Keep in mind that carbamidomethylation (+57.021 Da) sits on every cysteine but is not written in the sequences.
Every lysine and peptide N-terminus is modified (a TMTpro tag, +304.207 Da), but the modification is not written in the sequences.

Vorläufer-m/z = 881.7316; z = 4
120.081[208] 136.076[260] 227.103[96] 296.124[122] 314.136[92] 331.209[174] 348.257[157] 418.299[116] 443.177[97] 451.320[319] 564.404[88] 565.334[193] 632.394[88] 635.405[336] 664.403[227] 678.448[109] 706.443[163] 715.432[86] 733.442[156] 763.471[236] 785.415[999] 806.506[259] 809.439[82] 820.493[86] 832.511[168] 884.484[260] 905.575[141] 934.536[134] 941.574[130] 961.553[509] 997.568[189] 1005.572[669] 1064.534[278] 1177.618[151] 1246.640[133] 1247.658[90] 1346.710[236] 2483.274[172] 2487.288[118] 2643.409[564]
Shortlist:
#1 LDVTVEPSEEPLFPADELYGIVGANLK (confidence 90%)
Precursor mass error: -0.6 ppm
Bonds covered: 10 of 26
Measured neutral mass: 3522.897 Da
Fragment assignments: {"451.320": "y1", "564.404": "y2", "678.448": "y3", "806.506": "y5", "905.575": "y6", "1346.710": "y22(2+)", "418.299": "b1", "632.394": "b3", "733.442": "b4", "832.511": "b5", "961.553": "b6", "715.432": "b4-H2O", "296.124": "int. EPS-H2O", "314.136": "int. EPS", "443.177": "int. EPSE", "120.081": "imm F", "136.076": "imm Y"}
Probable second peptide in the scan: DSWNSGIISVMAALSVAPSK (3+, m/z 881.16): y3 635.405, y4 706.443, b7 1064.534, b8 1177.618

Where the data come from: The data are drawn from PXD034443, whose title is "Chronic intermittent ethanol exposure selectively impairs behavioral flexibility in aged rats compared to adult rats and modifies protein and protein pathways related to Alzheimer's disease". The biological source of the sample is Rattus norvegicus. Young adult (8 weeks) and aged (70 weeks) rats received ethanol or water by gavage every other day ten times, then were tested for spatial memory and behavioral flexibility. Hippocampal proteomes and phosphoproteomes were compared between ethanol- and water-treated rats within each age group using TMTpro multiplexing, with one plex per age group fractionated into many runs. Sample details: material: hippocampus; time: aged (70 weeks old at start); tmt mix: ethanol gavage and water gavage rats; fraction: 24. Enzymatic digestion was performed using trypsin. Which instrument? Q Exactive HF.